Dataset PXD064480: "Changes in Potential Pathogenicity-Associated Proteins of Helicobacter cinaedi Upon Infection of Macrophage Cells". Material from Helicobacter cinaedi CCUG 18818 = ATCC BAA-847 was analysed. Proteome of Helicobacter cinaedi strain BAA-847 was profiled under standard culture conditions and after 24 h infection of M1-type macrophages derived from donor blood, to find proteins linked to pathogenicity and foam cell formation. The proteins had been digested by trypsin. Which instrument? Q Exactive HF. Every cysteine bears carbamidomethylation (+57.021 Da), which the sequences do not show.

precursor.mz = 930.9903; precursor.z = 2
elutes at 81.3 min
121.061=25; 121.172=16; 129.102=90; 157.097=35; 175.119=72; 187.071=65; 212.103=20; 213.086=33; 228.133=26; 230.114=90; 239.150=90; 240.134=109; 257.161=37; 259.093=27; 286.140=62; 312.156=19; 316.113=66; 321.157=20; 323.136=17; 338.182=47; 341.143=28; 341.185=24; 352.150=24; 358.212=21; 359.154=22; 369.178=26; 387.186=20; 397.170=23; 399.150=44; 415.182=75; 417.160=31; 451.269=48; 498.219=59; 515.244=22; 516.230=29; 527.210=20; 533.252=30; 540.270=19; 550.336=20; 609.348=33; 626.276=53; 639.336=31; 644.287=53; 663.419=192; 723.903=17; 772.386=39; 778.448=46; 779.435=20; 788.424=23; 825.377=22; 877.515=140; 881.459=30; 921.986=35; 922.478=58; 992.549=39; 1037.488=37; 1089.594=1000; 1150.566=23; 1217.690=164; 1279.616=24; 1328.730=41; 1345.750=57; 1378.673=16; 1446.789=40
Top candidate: VGEETQKPDVDLVIYR
Probability: 99%
Competing matches: none
Chemical formula: C82H133N21O28 | Explained intensity: 83% | Cleavages seen: 15 of 15 | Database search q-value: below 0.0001 | Observed mass: 1859.966 Da | Order not shown by the fragments: none
Ions assigned:
121.061=25 (unassigned); 121.172=16 (unassigned); 129.102=90 (a2); 157.097=35 (b2); 175.119=72 (y1); 187.071=65 (GE internal); 212.103=20 (TQ-H2O internal); 213.086=33 (PD internal); 228.133=26 (unassigned); 230.114=90 (TQ internal); 239.150=90 (unassigned); 240.134=109 (unassigned); 257.161=37 (QK internal); 259.093=27 (EE internal); 286.140=62 (b3); 312.156=19 (PDV internal); 316.113=66 (GEE internal); 321.157=20 (y2-NH3); 323.136=17 (unassigned); 338.182=47 (y2); 341.143=28 (ETQ-H2O internal); 341.185=24 (unassigned); 352.150=24 (unassigned); 358.212=21 (unassigned); 359.154=22 (ETQ internal); 369.178=26 (unassigned); 387.186=20 (a4); 397.170=23 (b4-H2O); 399.150=44 (unassigned); 415.182=75 (b4); 417.160=31 (GEET internal); 451.269=48 (y3); 498.219=59 (b5-H2O); 515.244=22 (unassigned); 516.230=29 (b5); 527.210=20 (unassigned); 533.252=30 (unassigned); 540.270=19 (PDVDL internal); 550.336=20 (y4); 609.348=33 (y10^2); 626.276=53 (b6-H2O); 639.336=31 (PDVDLV internal); 644.287=53 (b6); 663.419=192 (y5); 723.903=17 (y12^2); 772.386=39 (b7); 778.448=46 (y6); 779.435=20 (unassigned); 788.424=23 (y13^2); 825.377=22 (unassigned); 877.515=140 (y7); 881.459=30 (y15^2); 921.986=35 (precursor-H2O^2); 922.478=58 (precursor-NH3^2); 992.549=39 (y8); 1037.488=37 (unassigned); 1089.594=1000 (y9); 1150.566=23 (unassigned); 1217.690=164 (y10); 1279.616=24 (unassigned); 1328.730=41 (y11-NH3); 1345.750=57 (y11); 1378.673=16 (unassigned); 1446.789=40 (y12)